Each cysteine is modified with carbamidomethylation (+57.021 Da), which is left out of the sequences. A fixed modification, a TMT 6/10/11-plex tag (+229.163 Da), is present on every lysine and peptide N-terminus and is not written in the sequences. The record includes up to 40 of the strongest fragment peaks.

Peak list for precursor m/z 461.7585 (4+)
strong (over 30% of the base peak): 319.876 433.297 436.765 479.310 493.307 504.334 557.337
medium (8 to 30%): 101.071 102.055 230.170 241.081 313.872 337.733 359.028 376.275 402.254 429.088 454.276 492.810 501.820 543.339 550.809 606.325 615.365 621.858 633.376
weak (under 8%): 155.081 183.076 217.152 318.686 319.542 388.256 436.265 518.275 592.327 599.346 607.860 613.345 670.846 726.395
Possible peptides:
  SKES[Phospho]LQEAGK	98%
Formula: C68[13C]12H138N16[15N]3O27P; Error: -0.6 ppm; Matched intensity: 63%; Source protein: Monocarboxylate transporter 1 (Slc16a1, P53986); Species: Mus musculus; Precursor neutral mass: 1843.005 Da
Fragment annotation: 101.071 -> imm. Q; 102.055 -> imm. E; 217.152 -> y2^2; 230.170 -> cleaved tag; 337.733 -> b2^2; 376.275 -> y1; 402.254 -> b3^2; 433.297 -> y2; 436.765 -> b4-H3PO4^2; 493.307 -> b5-H3PO4^2; 504.334 -> y3; 557.337 -> b6-H3PO4^2; 606.325 -> b6^2; 615.365 -> y4-H2O; 621.858 -> b7-H3PO4^2; 633.376 -> y4; 670.846 -> b7^2

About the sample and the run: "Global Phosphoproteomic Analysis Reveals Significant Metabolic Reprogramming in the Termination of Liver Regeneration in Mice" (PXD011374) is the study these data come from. The specimen is from Mus musculus. Experimental condition: material: liver; extract: phosphopeptides (IMAC enrichment). For digestion, trypsin was used. The instrument in this experiment was Q Exactive Plus; ions were fragmented by HCD.